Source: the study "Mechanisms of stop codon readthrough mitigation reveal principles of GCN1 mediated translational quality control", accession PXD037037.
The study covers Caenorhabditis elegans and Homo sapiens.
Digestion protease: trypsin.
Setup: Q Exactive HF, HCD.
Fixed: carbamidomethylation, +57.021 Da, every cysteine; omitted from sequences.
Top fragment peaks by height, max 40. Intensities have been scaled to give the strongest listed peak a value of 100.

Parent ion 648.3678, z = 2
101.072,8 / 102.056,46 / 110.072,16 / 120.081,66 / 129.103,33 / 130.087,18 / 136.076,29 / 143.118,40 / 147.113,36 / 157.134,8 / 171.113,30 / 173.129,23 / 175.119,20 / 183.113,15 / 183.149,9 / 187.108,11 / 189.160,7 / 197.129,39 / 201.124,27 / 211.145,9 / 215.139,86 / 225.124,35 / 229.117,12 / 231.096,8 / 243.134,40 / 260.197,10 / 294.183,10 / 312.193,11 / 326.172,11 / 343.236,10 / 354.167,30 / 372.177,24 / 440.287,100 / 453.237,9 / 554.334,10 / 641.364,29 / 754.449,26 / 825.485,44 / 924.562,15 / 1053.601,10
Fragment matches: 102.06: a1; 129.10: y1-H2O; 130.09: y1-NH3; 143.12: int VA-CO; 147.11: y1; 171.11: int VA; 173.13: int LS-CO; 183.11: int LS-H2O; 197.13: int PV; 201.12: int LS; 215.14: a2; 225.12: b2-H2O; 229.12: int EV; 243.13: b2; 294.18: int PPV; 343.24: y3; 354.17: b3-H2O; 372.18: b3; 440.29: y4; 453.24: b4-H2O; 554.33: y5; 641.36: y6; 754.45: y7; 825.49: y8; 924.56: y9; 1053.60: y10
Peptide candidates:
  ELEVALSNPPVK	high, 99%
Modified residues: none
Chemical formula: C58H98N14O19
Mass error: +6.0 ppm
Protein: Spliceosome associated factor 3, U4/U6 recycling protein (sart-3, Q17430)
Residues: 752-763
Organism: Caenorhabditis elegans
Observed mass: 1294.721 Da
Order not shown by the fragments: E1-L2, P10-V11